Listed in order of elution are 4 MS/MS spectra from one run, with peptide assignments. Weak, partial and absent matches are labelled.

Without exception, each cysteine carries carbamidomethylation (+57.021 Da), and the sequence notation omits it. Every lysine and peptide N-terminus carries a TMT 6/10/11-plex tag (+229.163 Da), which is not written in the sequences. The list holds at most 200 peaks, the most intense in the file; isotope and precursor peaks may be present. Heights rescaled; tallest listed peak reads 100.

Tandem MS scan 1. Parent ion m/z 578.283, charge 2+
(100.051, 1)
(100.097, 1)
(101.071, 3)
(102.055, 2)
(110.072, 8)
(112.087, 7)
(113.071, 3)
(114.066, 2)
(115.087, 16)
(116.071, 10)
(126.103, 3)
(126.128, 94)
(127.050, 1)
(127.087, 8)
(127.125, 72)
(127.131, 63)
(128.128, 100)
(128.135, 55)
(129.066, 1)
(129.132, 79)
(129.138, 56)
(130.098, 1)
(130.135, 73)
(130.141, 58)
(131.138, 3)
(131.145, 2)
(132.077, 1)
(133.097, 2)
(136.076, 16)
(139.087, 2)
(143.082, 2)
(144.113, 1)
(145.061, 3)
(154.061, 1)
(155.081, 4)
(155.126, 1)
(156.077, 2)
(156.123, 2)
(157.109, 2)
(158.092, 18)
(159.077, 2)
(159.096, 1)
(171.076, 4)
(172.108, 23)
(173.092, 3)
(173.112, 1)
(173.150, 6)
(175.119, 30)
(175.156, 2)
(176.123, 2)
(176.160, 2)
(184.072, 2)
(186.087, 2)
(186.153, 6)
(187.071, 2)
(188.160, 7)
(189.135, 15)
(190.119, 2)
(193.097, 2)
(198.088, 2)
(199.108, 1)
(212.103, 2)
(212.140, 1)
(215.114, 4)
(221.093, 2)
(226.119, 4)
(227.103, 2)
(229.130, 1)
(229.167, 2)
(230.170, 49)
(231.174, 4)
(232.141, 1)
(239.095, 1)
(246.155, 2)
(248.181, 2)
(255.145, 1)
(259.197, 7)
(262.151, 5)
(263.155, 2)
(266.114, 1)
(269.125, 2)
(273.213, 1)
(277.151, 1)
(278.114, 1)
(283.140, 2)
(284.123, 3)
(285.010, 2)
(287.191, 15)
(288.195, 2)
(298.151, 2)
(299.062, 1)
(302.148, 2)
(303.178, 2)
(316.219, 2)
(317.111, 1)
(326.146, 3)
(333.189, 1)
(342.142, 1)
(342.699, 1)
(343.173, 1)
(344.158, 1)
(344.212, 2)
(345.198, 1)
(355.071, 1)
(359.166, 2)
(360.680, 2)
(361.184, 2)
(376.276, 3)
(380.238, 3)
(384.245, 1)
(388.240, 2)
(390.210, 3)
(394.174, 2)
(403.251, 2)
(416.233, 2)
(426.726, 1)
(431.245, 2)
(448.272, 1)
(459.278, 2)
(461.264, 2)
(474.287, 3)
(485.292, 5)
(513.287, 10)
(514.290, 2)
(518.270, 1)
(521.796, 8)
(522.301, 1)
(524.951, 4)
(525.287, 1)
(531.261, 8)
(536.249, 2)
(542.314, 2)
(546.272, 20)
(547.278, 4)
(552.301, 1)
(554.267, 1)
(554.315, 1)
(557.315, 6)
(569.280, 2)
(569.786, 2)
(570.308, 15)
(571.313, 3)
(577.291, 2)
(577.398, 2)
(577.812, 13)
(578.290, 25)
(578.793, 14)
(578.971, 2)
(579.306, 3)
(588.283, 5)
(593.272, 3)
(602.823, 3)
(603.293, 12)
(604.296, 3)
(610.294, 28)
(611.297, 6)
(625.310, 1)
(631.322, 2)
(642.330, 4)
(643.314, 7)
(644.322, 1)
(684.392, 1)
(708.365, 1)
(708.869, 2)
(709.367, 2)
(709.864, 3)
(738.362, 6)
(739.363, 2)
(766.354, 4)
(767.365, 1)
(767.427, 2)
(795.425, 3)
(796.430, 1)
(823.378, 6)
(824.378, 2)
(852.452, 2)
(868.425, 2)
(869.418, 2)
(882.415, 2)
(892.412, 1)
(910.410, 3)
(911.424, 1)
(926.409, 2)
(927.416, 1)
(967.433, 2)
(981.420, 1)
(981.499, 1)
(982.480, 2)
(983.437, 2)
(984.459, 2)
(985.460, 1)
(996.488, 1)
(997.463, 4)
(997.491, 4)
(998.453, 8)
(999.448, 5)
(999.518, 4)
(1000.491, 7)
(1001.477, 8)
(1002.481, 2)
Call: GGSDGYGSGR(+14.02), 0.90
Ions assigned: {"189.135": "y1", "246.155": "y2", "333.189": "y3", "390.210": "y4", "610.294": "y6", "287.191": "b1", "344.212": "b2", "431.245": "b3", "546.272": "b4", "603.293": "b5", "766.354": "b6", "823.378": "b7", "910.410": "b8", "967.433": "b9", "172.108": "y1-17", "229.130": "y2-17", "536.249": "y5-17", "593.272": "y6-17", "259.197": "a1", "316.219": "a2", "403.251": "a3", "738.362": "a6", "882.415": "a8", "569.280": "precursor-18(2+)", "278.114": "int GYG", "317.111": "int GSDG", "136.076": "imm(Y)", "230.170": "tag ion", "126.128": "tag reporter", "127.125": "tag reporter", "127.131": "tag reporter", "128.128": "tag reporter", "128.135": "tag reporter", "129.132": "tag reporter", "129.138": "tag reporter", "130.135": "tag reporter", "130.141": "tag reporter", "131.138": "tag reporter", "131.145": "tag reporter", "173.112": "y1-17+i", "231.174": "tag ion+i", "288.195": "b1+i", "547.278": "b4+i", "569.786": "precursor-18(2+)+i", "604.296": "b5+i", "611.297": "y6+i", "739.363": "a6+i", "824.378": "b7+i"}

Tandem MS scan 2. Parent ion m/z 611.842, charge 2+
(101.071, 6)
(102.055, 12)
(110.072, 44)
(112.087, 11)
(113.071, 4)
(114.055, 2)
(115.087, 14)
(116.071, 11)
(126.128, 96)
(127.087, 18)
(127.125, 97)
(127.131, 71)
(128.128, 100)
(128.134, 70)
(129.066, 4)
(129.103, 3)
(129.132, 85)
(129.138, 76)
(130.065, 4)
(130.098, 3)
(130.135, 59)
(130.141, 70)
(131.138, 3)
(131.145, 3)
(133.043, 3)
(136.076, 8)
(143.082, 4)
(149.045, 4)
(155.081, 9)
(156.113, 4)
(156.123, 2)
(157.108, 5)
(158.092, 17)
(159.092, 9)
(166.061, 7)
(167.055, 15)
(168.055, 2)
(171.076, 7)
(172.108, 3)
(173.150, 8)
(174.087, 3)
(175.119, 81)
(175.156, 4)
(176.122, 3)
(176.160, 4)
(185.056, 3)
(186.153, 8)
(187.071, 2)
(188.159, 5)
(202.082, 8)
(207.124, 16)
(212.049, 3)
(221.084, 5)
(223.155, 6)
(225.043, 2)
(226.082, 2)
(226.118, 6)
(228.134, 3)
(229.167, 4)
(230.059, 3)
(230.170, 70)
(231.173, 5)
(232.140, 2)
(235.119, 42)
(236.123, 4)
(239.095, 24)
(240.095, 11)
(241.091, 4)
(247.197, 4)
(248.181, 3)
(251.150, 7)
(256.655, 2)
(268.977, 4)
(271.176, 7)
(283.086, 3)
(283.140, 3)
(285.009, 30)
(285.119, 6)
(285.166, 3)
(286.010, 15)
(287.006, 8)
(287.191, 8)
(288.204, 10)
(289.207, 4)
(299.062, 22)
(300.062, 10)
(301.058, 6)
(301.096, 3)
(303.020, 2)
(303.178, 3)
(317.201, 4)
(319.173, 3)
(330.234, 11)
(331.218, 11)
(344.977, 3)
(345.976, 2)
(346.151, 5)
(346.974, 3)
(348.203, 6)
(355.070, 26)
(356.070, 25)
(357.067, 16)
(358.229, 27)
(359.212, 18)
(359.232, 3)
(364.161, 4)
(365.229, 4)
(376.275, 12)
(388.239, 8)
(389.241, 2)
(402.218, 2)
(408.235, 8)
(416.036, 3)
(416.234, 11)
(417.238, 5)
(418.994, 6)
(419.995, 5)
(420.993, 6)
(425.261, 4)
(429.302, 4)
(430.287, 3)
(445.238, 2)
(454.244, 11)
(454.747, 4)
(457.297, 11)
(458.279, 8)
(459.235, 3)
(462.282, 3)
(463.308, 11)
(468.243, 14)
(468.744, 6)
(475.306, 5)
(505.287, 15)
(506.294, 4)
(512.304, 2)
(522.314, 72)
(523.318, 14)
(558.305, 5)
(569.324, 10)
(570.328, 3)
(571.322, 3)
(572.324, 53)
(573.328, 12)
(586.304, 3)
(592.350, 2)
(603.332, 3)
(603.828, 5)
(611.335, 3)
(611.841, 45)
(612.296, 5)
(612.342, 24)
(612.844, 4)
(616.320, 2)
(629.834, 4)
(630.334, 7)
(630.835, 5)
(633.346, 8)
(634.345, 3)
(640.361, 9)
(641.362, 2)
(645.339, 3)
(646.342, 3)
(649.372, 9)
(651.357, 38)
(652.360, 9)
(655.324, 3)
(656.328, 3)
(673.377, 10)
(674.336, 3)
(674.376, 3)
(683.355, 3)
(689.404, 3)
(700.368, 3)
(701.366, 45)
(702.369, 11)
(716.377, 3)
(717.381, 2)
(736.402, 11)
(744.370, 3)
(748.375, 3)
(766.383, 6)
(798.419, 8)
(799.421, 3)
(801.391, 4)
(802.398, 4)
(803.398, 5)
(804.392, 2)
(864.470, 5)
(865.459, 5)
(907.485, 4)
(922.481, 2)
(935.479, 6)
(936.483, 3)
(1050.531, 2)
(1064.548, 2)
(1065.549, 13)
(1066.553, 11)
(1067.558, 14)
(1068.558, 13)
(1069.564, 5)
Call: QVN(+0.98)EPHIR, 0.99
Ions assigned: {"175.119": "y1", "288.204": "y2", "425.261": "y3", "522.314": "y4", "651.357": "y5", "766.383": "y6", "865.459": "y7", "358.229": "b1", "457.297": "b2", "572.324": "b3", "701.366": "b4", "798.419": "b5", "935.479": "b6", "468.243": "b6(2+)", "157.108": "y1-18", "158.092": "y1-17", "271.176": "y2-17", "408.235": "y3-17", "505.287": "y4-17", "633.346": "y5-18", "748.375": "y6-18", "683.355": "b4-18", "459.235": "b6-18(2+)", "330.234": "a1", "429.302": "a2", "907.485": "a6", "603.332": "precursor-17(2+)", "611.841": "precursor(2+)", "207.124": "int PH-28", "223.155": "int HI-28", "235.119": "int PH", "251.150": "int HI", "346.151": "int EPH-18", "348.203": "int PHI", "364.161": "int EPH", "101.071": "imm(Q)", "102.055": "imm(E)", "110.072": "imm(H)", "112.087": "imm(R-17)", "230.170": "tag ion", "126.128": "tag reporter", "127.125": "tag reporter", "127.131": "tag reporter", "128.128": "tag reporter", "128.134": "tag reporter", "129.132": "tag reporter", "129.138": "tag reporter", "130.135": "tag reporter", "130.141": "tag reporter", "131.138": "tag reporter", "131.145": "tag reporter", "176.122": "y1+i", "231.173": "tag ion+i", "236.123": "int PH+i", "289.207": "y2+i", "359.232": "b1+i", "468.744": "b6(2+)+i", "506.294": "y4-17+i", "523.318": "y4+i", "573.328": "b3+i", "612.342": "precursor(2+)+i", "612.844": "precursor(2+)+2i", "634.345": "y5-18+i", "652.360": "y5+i", "702.369": "b4+i", "799.421": "b5+i", "936.483": "b6+i"}

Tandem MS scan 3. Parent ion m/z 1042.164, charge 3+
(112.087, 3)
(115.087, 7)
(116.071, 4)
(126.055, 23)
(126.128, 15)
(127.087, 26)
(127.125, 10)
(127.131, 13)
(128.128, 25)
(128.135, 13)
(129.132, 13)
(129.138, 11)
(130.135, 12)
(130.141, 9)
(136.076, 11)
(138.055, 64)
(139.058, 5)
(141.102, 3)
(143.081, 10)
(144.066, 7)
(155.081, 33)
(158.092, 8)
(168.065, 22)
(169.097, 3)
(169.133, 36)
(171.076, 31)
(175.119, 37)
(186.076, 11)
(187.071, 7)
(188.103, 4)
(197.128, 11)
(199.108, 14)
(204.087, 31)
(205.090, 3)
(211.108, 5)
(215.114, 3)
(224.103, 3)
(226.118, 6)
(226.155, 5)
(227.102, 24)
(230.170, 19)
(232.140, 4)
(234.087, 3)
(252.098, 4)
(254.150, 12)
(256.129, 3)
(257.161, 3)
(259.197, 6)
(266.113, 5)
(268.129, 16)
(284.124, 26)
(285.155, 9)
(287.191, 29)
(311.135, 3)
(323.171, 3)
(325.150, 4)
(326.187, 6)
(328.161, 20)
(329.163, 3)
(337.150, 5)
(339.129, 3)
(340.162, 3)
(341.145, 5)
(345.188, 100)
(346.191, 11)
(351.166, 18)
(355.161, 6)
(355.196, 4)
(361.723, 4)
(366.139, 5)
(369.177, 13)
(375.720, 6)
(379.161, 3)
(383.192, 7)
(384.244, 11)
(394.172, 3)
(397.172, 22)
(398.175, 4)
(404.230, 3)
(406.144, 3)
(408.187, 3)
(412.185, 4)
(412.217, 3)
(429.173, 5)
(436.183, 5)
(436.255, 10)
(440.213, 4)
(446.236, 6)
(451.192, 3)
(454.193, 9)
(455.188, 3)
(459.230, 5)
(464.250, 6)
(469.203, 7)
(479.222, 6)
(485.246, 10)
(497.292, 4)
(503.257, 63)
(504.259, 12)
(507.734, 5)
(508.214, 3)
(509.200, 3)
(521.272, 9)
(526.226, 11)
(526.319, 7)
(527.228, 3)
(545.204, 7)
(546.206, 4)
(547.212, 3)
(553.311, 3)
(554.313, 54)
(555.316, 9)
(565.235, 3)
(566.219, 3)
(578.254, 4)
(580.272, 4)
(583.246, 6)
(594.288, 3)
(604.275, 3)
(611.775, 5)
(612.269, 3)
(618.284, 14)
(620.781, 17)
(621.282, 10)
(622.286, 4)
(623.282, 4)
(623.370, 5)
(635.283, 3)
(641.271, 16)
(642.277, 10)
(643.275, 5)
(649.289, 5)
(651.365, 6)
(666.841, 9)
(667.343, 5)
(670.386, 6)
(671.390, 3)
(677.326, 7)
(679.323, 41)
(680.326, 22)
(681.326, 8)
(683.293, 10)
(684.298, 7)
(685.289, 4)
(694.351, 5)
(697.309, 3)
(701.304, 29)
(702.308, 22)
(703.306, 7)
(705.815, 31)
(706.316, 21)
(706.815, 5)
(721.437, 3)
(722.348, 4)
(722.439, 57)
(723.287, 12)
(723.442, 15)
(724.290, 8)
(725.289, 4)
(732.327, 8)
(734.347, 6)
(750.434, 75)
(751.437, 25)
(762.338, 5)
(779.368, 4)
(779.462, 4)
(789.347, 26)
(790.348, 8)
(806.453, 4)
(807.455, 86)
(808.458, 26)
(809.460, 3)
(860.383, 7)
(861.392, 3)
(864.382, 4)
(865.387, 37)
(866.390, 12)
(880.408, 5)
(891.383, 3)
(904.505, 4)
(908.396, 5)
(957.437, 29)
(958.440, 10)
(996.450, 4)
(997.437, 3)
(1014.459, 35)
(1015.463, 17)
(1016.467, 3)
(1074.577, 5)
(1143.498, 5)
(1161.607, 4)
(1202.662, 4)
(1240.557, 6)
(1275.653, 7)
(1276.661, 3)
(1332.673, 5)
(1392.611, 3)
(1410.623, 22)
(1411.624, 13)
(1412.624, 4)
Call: GPP(+15.99)GPVGPP(+15.99)GSNGPVGEP(+15.99)GPEGPAGNDGTP(+15.99)GR, 0.70
Ions assigned: {"175.119": "y1", "232.140": "y2", "345.188": "y3", "446.236": "y4", "503.257": "y5", "618.284": "y6", "732.327": "y7", "789.347": "y8", "860.383": "y9", "957.437": "y10", "479.222": "y10(2+)", "1014.459": "y11", "507.734": "y11(2+)", "1143.498": "y12", "1240.557": "y13", "620.781": "y13(2+)", "649.289": "y14(2+)", "1410.623": "y15", "705.815": "y15(2+)", "287.191": "b1", "384.244": "b2", "497.292": "b3", "554.313": "b4", "651.365": "b5", "750.434": "b6", "807.455": "b7", "904.505": "b8", "1074.577": "b10", "1161.607": "b11", "1275.653": "b12", "1332.673": "b13", "158.092": "y1-17", "215.114": "y2-17", "328.161": "y3-17", "485.246": "y5-18", "996.450": "y11-18", "997.437": "y11-17", "611.775": "y13-18(2+)", "612.269": "y13-17(2+)", "1392.611": "y15-18", "259.197": "a1", "526.319": "a4", "623.370": "a5", "722.439": "a6", "779.462": "a7", "127.087": "int GP-28", "141.102": "int PA-28", "143.081": "int P(+15.99)G-28", "155.081": "int GP", "169.097": "int PA", "169.133": "int PV-28", "171.076": "int P(+15.99)G", "187.071": "int GE", "197.128": "int PV", "199.108": "int PE-28", "211.108": "int PP(+15.99)", "226.118": "int GPA", "227.102": "int PE", "254.150": "int GPV", "266.113": "int GPE-18", "268.129": "int PP(+15.99)G", "284.124": "int GPE", "325.150": "int GPP(+15.99)G", "340.162": "int PAGN", "341.145": "int GPEG", "355.161": "int PP(+15.99)GS", "383.192": "int PVGE", "397.172": "int EP(+15.99)GP", "429.173": "int P(+15.99)GSNG", "454.193": "int P(+15.99)GPEG", "455.188": "int PAGND", "464.250": "int PP(+15.99)GPV", "469.203": "int PP(+15.99)GSN", "521.272": "int PP(+15.99)GPVG", "526.226": "int PP(+15.99)GSNG", "112.087": "imm(R-17)", "230.170": "tag ion", "126.128": "tag reporter", "127.125": "tag reporter", "127.131": "tag reporter", "128.128": "tag reporter", "128.135": "tag reporter", "129.132": "tag reporter", "129.138": "tag reporter", "130.135": "tag reporter", "130.141": "tag reporter", "329.163": "y3-17+i", "346.191": "y3+i", "398.175": "int EP(+15.99)GP+i", "504.259": "y5+i", "527.228": "int PP(+15.99)GSNG+i", "555.316": "b4+i", "621.282": "y13(2+)+i", "706.316": "y15(2+)+i", "706.815": "y15(2+)+2i", "723.442": "a6+i", "751.437": "b6+i", "790.348": "y8+i", "808.458": "b7+i", "809.460": "b7+2i", "861.392": "y9+i", "958.440": "y10+i", "1015.463": "y11+i", "1016.467": "y11+2i", "1276.661": "b12+i", "1411.624": "y15+i", "1412.624": "y15+2i"}

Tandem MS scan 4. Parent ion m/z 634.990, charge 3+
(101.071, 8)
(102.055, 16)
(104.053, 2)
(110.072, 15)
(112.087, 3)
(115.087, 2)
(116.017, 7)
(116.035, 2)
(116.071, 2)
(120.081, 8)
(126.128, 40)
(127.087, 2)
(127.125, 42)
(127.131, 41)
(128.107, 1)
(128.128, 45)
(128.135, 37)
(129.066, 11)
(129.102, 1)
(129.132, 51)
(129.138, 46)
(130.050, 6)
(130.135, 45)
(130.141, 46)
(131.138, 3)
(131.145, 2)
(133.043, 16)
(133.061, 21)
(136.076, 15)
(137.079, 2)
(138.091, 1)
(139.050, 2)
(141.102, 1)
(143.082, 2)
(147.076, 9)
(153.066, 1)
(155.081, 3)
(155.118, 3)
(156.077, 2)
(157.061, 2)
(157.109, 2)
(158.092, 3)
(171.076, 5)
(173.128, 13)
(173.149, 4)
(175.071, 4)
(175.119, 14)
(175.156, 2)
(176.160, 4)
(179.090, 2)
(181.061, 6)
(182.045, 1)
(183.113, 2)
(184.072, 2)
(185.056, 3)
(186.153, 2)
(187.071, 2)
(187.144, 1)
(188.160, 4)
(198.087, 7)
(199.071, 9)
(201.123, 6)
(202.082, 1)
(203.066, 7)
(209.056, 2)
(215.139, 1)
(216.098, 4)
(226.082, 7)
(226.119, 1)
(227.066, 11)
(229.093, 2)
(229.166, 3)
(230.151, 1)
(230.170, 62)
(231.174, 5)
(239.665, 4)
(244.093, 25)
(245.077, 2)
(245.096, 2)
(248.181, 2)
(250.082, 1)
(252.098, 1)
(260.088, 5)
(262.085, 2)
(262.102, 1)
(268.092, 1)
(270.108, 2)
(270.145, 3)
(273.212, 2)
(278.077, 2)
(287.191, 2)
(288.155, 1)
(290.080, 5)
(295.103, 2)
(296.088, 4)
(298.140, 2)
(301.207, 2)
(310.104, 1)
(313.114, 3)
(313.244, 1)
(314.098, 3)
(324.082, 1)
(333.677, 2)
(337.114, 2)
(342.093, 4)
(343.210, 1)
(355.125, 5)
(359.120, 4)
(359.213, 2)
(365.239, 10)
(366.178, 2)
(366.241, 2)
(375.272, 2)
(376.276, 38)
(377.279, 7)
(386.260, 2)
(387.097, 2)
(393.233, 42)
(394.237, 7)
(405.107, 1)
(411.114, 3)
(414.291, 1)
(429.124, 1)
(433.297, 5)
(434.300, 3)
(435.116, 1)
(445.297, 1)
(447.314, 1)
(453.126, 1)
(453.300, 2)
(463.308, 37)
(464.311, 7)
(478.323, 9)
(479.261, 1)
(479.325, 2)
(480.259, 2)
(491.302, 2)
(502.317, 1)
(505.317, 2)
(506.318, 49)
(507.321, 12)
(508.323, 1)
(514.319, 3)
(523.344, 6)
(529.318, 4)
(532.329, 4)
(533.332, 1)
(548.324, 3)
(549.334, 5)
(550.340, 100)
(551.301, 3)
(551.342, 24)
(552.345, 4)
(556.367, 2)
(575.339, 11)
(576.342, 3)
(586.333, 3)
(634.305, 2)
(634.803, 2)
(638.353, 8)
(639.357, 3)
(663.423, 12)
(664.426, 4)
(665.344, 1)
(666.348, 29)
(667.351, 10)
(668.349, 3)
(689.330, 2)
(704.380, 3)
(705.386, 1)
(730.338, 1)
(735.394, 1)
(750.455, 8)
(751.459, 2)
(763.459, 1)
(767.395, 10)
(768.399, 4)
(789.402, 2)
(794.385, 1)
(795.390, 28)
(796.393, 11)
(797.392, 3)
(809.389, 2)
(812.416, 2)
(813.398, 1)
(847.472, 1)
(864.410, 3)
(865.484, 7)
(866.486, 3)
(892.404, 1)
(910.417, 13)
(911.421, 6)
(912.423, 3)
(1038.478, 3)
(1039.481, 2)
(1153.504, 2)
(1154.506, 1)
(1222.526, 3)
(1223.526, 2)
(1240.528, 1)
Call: YICEN(+0.98)QDSISSK, 0.98
Ions assigned: {"376.276": "y1", "463.308": "y2", "550.340": "y3", "663.423": "y4", "750.455": "y5", "865.484": "y6", "393.233": "b1", "506.318": "b2", "666.348": "b3", "795.390": "b4", "910.417": "b5", "1038.478": "b6", "1153.504": "b7", "1240.528": "b8", "445.297": "y2-18", "532.329": "y3-18", "847.472": "y6-18", "892.404": "b5-18", "1222.526": "b8-18", "365.239": "a1", "478.323": "a2", "638.353": "a3", "767.395": "a4", "147.076": "int SS-28", "157.061": "int SS-18", "173.128": "int SI-28", "175.071": "int SS", "183.113": "int SI-18", "185.056": "int DS-18", "201.123": "int SI", "203.066": "int DS", "216.098": "int N(+0.98)Q-28", "227.066": "int EN(+0.98)-18", "244.093": "int N(+0.98)Q", "245.077": "int EN(+0.98)", "262.085": "int CE-28", "270.145": "int SIS-18", "288.155": "int SIS", "290.080": "int CE", "359.120": "int N(+0.98)QD", "387.097": "int CEN(+0.98)-18", "405.107": "int CEN(+0.98)", "101.071": "imm(Q)", "102.055": "imm(E)", "133.043": "imm(C(cam))", "136.076": "imm(Y)", "230.170": "tag ion", "126.128": "tag reporter", "127.125": "tag reporter", "127.131": "tag reporter", "128.128": "tag reporter", "128.135": "tag reporter", "129.132": "tag reporter", "129.138": "tag reporter", "130.135": "tag reporter", "130.141": "tag reporter", "131.138": "tag reporter", "131.145": "tag reporter", "137.079": "imm(Y)+i", "231.174": "tag ion+i", "245.096": "int N(+0.98)Q+i", "366.241": "a1+i", "377.279": "y1+i", "394.237": "b1+i", "464.311": "y2+i", "479.325": "a2+i", "507.321": "b2+i", "508.323": "b2+2i", "533.332": "y3-18+i", "551.342": "y3+i", "552.345": "y3+2i", "639.357": "a3+i", "664.426": "y4+i", "667.351": "b3+i", "668.349": "b3+2i", "751.459": "y5+i", "768.399": "a4+i", "796.393": "b4+i", "797.392": "b4+2i", "866.486": "y6+i", "911.421": "b5+i", "912.423": "b5+2i", "1039.481": "b6+i", "1154.506": "b7+i", "1223.526": "b8-18+i"}

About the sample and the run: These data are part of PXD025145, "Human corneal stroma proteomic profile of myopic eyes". The biological material was derived from Homo sapiens. Cross-sectional case-control study comparing the corneal stroma proteome of eyes with low versus high myopia, using lenticules removed during small incision lenticule extraction surgery. Nine eyes per group were pooled into three mixtures per group, labelled with TMT and analysed together in one multiplex split into fractions; key proteins were validated by PRM. The sample: run type: fraction series; material: corneal stroma tissue (surgical lenticule); clinical group: myopia; tmt channels: low myopia (3 pools) and high myopia (3 pools); fraction: fraction 2. Proteolysis was carried out with trypsin. Recorded with HCD fragmentation (instrument: Q Exactive).